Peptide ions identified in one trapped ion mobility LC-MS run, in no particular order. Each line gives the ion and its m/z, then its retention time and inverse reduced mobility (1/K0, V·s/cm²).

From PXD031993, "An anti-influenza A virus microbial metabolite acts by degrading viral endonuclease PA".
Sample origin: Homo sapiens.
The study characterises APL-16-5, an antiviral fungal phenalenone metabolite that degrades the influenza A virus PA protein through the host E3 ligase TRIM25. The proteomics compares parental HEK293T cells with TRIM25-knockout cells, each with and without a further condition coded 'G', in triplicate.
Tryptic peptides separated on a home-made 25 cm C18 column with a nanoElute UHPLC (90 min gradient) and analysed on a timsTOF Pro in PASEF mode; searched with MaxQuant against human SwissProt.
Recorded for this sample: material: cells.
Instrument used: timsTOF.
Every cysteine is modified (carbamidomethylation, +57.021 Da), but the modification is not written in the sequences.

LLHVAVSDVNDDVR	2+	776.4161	36.1	1.057
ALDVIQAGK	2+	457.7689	26.1	0.811
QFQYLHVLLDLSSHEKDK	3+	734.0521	63.9	0.990
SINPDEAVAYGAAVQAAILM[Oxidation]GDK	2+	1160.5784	81.8	1.304
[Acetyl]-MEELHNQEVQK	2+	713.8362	11.5	0.987
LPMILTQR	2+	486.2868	46.2	0.847
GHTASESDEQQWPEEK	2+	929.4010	13.3	1.085
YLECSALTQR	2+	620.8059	26.9	0.930
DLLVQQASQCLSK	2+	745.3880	45.2	1.035
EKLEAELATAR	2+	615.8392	22.1	0.935
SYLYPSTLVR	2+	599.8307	48.1	0.927
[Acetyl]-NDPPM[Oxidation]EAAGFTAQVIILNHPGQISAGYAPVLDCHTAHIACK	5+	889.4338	65.5	1.107
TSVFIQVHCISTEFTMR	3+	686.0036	66.1	0.885
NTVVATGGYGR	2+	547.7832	15.0	0.860
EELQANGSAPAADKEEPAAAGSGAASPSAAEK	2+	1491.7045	21.1	1.354
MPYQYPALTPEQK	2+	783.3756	43.4	1.046
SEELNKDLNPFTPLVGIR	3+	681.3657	69.1	0.885
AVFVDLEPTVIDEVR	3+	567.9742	75.0	0.870
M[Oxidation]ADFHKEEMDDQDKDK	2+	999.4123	7.4	1.145
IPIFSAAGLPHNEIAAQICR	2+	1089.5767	64.7	1.331
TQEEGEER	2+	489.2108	3.3	0.837
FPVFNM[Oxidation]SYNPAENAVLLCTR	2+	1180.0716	75.4	1.274
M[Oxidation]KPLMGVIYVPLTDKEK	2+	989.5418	52.7	1.214